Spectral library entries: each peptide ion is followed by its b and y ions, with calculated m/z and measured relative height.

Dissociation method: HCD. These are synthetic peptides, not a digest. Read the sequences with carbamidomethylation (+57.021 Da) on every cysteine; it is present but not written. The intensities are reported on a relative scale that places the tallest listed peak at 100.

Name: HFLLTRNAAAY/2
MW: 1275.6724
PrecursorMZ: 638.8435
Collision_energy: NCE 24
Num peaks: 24
182.081 13 y1+
253.118 12 y2+
285.135 98 b2+
324.155 2 y3+
384.729 1 b6++
395.193 1 y4+
398.219 16 b3+
441.751 3 b7++
477.269 16 b8++
509.235 1 y5+
511.303 9 b4+
512.788 59 b9++
548.307 100 b10++
570.314 2 y10++
612.350 1 b5+
665.337 4 y6+
766.384 10 y7+
768.452 1 b6+
879.468 16 y8+
953.532 2 b8+
992.552 52 y9+
1024.569 5 b9+
1095.606 3 b10+
1139.621 24 y10+

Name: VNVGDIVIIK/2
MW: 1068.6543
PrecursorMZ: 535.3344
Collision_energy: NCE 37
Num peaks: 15
147.113 20 y1+
214.119 100 b2+
260.197 25 y2+
313.187 3 b3+
370.208 1 b4+
373.281 27 y3+
428.779 1 y8++
472.349 13 y4+
585.433 10 y5+
598.320 4 b6+
697.388 1 b7+
700.460 5 y6+
757.482 26 y7+
856.550 10 y8+
970.593 4 y9+

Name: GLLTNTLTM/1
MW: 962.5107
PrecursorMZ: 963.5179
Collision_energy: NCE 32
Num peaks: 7
171.113 38 b2+
251.106 50 y2+
284.197 100 b3+
385.245 88 b4+
499.287 22 b5+
600.335 69 b6+
713.419 15 b7+

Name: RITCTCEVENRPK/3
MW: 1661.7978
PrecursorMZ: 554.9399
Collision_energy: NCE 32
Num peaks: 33
147.113 3 y1+
244.166 12 y2+
257.658 5 y4++
266.139 3 b4++
270.192 7 b2+
316.663 10 b5++
322.180 6 y5++
371.240 17 b3+
371.714 16 y6++
396.678 3 b6++
400.267 6 y3+
436.235 4 y7++
461.199 7 b7++
510.734 1 b8++
514.310 44 y4+
516.251 7 y8++
531.271 32 b4+
566.774 3 y9++
632.318 57 b5+
643.352 100 y5+
646.790 2 y10++
697.314 2 y11++
710.327 16 b11++
742.421 67 y6+
753.856 1 y12++
758.853 1 b12++
792.349 28 b6+
871.463 39 y7+
921.392 57 b7+
1020.460 7 b8+
1031.494 14 y8+
1132.542 2 y9+
1149.503 4 b9+

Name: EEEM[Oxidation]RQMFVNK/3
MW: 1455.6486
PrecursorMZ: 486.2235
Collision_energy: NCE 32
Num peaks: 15
147.113 45 y1+
180.616 2 y3++
254.150 5 y4++
259.092 7 b2+
261.156 100 y2+
360.224 47 y3+
461.750 33 y7++
507.293 70 y4+
535.268 26 y8++
599.789 29 y9++
638.333 24 y5+
664.310 7 y10++
766.392 3 y6+
819.330 2 b6+
950.371 2 b7+

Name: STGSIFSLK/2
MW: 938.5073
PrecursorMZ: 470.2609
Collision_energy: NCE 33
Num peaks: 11
147.113 27 y1+
189.087 36 b2+
246.108 4 b3+
260.197 18 y2+
333.140 3 b4+
347.229 35 y3+
494.297 57 y4+
607.381 15 y5+
694.413 20 y6+
751.435 100 y7+
852.483 8 y8+